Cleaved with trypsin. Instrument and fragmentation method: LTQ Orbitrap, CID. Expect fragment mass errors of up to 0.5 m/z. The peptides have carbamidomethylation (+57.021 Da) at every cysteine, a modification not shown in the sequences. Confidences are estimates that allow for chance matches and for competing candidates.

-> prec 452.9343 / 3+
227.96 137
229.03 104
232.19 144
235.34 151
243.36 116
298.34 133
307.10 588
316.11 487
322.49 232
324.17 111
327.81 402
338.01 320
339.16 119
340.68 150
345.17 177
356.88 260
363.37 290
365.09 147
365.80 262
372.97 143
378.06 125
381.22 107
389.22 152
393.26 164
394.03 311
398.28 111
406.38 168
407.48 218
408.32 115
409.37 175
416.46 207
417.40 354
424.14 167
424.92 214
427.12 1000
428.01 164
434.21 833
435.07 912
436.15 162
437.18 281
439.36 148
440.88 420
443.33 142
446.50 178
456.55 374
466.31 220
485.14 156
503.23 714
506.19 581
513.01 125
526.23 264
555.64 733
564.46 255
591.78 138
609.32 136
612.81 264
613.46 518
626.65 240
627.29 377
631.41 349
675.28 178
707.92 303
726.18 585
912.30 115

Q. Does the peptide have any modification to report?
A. No, none.

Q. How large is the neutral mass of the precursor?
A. M = (m/z − 1.00728) × 3 = 1355.781 Da.

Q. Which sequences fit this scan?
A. LDVVSLVQGTGIR
Confidence: firm, 99%

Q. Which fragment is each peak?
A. y6^2 316.11, y3 345.17, y7^2 365.80, b4 427.12, b4 13C 428.01, b9^2 456.55, y5-H2O 485.14, y5 503.23, b12^2 591.78, b6 627.29, y6 631.41, b7 726.18